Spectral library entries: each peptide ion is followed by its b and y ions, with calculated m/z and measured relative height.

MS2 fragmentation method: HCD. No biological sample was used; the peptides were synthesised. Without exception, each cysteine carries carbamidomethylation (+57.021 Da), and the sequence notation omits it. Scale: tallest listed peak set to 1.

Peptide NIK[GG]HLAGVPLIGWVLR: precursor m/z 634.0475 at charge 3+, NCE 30
175.12 0.070 <y1>
228.13 0.080 <b2>
288.20 0.030 <y2>
372.23 0.040 <y6++>
387.27 0.050 <y3>
396.23 0.040 <b6++>
424.74 0.030 <b7++>
470.27 0.030 <b3>
474.27 0.150 <b8++>
477.30 0.860 <y8++>
522.80 0.110 <b9++>
573.35 0.140 <y4>
579.34 0.120 <b10++>
607.33 0.040 <b4>
630.37 0.850 <y5>
635.89 0.030 <b11++>
664.40 0.020 <b12++>
720.42 0.280 <b5>
743.46 0.770 <y6>
791.45 0.070 <b6>
837.00 0.080 <y14++>
848.47 0.160 <b7>
856.54 0.240 <y7>
947.54 0.740 <b8>
953.59 1.000 <y8>
1109.68 0.050 <y10>
1157.68 0.050 <b10>

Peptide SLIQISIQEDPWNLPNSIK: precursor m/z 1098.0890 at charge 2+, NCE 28
147.11 0.067 <y1>
201.12 0.183 <b2>
314.21 0.217 <b3>
347.23 0.033 <y3>
442.27 0.567 <b4>
555.35 0.300 <b5>
558.32 1.000 <y5>
642.38 0.117 <b6>
671.41 0.200 <y6>
755.47 0.067 <b7>
785.45 0.150 <y7>
941.49 0.067 <y16++>
971.53 0.017 <y8>
998.03 0.017 <y17++>
1012.57 0.100 <b9>
1068.58 0.800 <y9>
1127.59 0.067 <b10>
1183.61 0.400 <y10>
1312.65 0.367 <y11>
1440.71 0.533 <y12>
1524.77 0.033 <b13>
1553.80 0.233 <y13>
1637.85 0.150 <b14>
1640.83 0.683 <y14>
1753.91 0.167 <y15>

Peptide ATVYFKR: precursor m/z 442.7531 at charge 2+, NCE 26
173.09 0.240 <b2>
175.12 0.150 <y1>
272.16 0.040 <b3>
303.21 0.060 <y2>
307.18 0.090 <y4++>
356.71 0.510 <y5++>
407.23 0.340 <y6++>
435.22 0.020 <b4>
450.28 0.300 <y3>
613.35 1.000 <y4>
712.41 0.650 <y5>
813.46 0.070 <y6>

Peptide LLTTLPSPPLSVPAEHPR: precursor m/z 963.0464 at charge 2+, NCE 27
227.18 0.050 <b2>
272.17 0.070 <y2>
328.22 0.050 <b3>
409.23 0.050 <y3>
429.27 0.210 <b4>
542.35 0.240 <b5>
600.33 0.350 <y11++>
643.85 0.020 <y12++>
692.37 0.370 <y13++>
706.36 0.230 <y6>
726.44 0.030 <b7>
748.91 0.080 <y14++>
799.44 0.040 <y15++>
805.43 0.020 <y7>
849.96 0.080 <y16++>
892.46 0.040 <y8>
1102.60 0.050 <y10>
1199.65 0.240 <y11>
1219.73 0.020 <b12>
1286.69 0.070 <y12>
1383.74 1.000 <y13>
1496.82 0.020 <y14>

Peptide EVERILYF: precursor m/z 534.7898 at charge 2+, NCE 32
166.09 1.000 <y1>
229.12 0.030 <b2>
329.15 0.520 <y2>
514.26 0.170 <b4>
627.35 0.310 <b5>
711.42 0.040 <y5>
740.43 0.820 <b6>
840.46 0.390 <y6>
903.49 0.390 <b7>
939.53 0.030 <y7>

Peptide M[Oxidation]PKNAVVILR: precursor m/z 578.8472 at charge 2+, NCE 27
175.12 0.150 <y1>
245.10 0.100 <b2>
288.20 0.050 <y2>
373.19 0.100 <b3>
392.76 0.020 <y7++>
401.29 0.080 <y3>
435.25 0.020 <b8++>
456.80 1.000 <y8++>
487.23 0.040 <b4>
500.36 0.190 <y4>
505.33 0.240 <y9++>
558.27 0.030 <b5>
599.42 0.180 <y5>
657.34 0.030 <b6>
670.46 0.260 <y6>
756.41 0.050 <b7>
784.50 0.830 <y7>
869.49 0.040 <b8>
912.60 0.260 <y8>
982.58 0.030 <b9>
1009.65 0.080 <y9>

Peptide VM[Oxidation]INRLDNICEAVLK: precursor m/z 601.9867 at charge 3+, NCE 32
147.11 0.230 <y1>
247.11 0.260 <b2>
260.20 0.320 <y2>
315.67 0.040 <b5++>
359.27 0.080 <y3>
360.20 0.050 <b3>
416.73 0.020 <y7++>
429.73 0.070 <b7++>
430.30 0.100 <y4>
486.75 0.120 <b8++>
543.29 0.020 <b9++>
559.34 0.090 <y5>
630.34 0.100 <b5>
665.86 0.030 <y11++>
687.83 0.020 <b11++>
719.38 0.420 <y6>
722.88 0.260 <y12++>
743.42 0.020 <b6>
779.42 1.000 <y13++>
832.46 0.070 <y7>
852.94 0.420 <y14++>
858.45 0.100 <b7>
946.50 0.090 <y8>
972.49 0.210 <b8>
1061.53 0.040 <y9>
1085.58 0.060 <b9>
1174.61 0.020 <y10>
1445.69 0.040 <b12>

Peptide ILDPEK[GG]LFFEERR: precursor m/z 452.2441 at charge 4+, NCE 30
166.11 0.050 <y2++>
175.12 0.040 <y1>
227.18 0.070 <b2>
230.63 0.070 <y3++>
331.22 0.030 <y2>
342.20 0.070 <b3>
368.69 0.040 <y5++>
442.22 0.220 <y6++>
460.26 0.010 <y3>
488.92 1.000 <y10+++>
498.77 0.290 <y7++>
527.27 0.070 <y11+++>
564.96 0.010 <y12+++>
619.84 0.160 <y8++>
684.36 0.190 <y9++>
732.88 0.450 <y10++>
790.40 0.060 <y11++>

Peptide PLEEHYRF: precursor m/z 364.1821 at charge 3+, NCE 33
166.09 0.250 <y1>
211.14 0.120 <b2>
311.66 0.490 <y4++>
322.19 0.240 <y2>
340.19 0.070 <b3>
440.70 0.090 <y6++>
469.23 0.050 <b4>
485.25 1.000 <y3>
497.24 0.110 <y7++>
606.29 0.040 <b5>
622.31 0.670 <y4>
751.35 0.560 <y5>
880.39 0.440 <y6>

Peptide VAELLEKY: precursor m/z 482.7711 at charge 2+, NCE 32
171.11 1.000 <b2>
182.08 0.300 <y1>
276.66 0.040 <y4++>
300.16 0.430 <b3>
310.18 0.820 <y2>
333.20 0.020 <y5++>
413.24 0.090 <b4>
439.22 0.440 <y3>
526.32 0.020 <b5>
552.30 0.430 <y4>
665.39 0.380 <y5>
783.46 0.010 <b7>
794.43 0.580 <y6>
865.47 0.620 <y7>

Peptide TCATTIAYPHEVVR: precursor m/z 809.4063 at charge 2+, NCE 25
175.12 0.100 <y1>
262.09 0.280 <b2>
333.12 0.150 <b3>
434.17 0.150 <b4>
535.22 0.100 <b5>
678.87 0.150 <y12++>
736.41 0.870 <y6>
882.40 0.130 <b8>
899.47 0.630 <y7>
970.51 1.000 <y8>
1083.59 0.420 <y9>
1184.64 0.340 <y10>
1285.69 0.240 <y11>
1356.73 0.280 <y12>

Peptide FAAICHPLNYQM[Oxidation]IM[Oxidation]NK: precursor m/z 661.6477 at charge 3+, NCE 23
219.11 0.280 <b2>
290.15 0.090 <b3>
403.23 0.010 <b4>
408.19 0.020 <y3>
480.22 0.030 <y7++>
512.76 0.020 <b9++>
521.28 0.020 <y4>
594.29 0.010 <b10++>
642.31 0.050 <y10++>
668.31 0.050 <y5>
700.32 0.030 <b6>
710.84 0.040 <y11++>
731.83 0.020 <b12++>
790.85 0.230 <y12++>
796.37 0.030 <y6>
847.40 0.200 <y13++>
882.92 1.000 <y14++>
918.43 0.270 <y15++>
918.92 0.190 <b15++>
959.43 0.020 <y7>
1024.50 0.020 <b9>
1073.48 0.020 <y8>
1187.57 0.020 <b10>
1283.61 0.030 <y10>

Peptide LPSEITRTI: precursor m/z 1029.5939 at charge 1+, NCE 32
211.14 0.040 <b2>
389.25 0.050 <y3>
427.22 0.370 <b4>
490.30 0.100 <y4>
540.30 0.170 <b5>
603.38 0.250 <y5>
641.35 0.050 <b6>
797.45 0.280 <b7>
819.46 0.100 <y7>
898.50 0.120 <b8>
916.51 1.000 <y8>

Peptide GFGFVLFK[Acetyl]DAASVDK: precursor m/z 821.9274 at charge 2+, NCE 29
147.11 0.070 <y1>
205.10 0.300 <b2>
262.12 0.350 <b3>
262.14 0.140 <y2>
409.19 0.300 <b4>
448.24 0.270 <y4>
508.26 0.150 <b5>
511.76 0.090 <y9++>
519.28 0.170 <y5>
568.30 0.050 <y10++>
590.31 0.230 <y6>
617.84 0.020 <y11++>
621.34 0.080 <b6>
705.34 0.330 <y7>
768.41 0.020 <b7>
875.45 0.520 <y8>
938.51 0.010 <b8>
1022.52 0.930 <y9>
1124.58 0.020 <b10>
1135.60 1.000 <y10>
1234.67 0.350 <y11>
1438.76 0.040 <y13>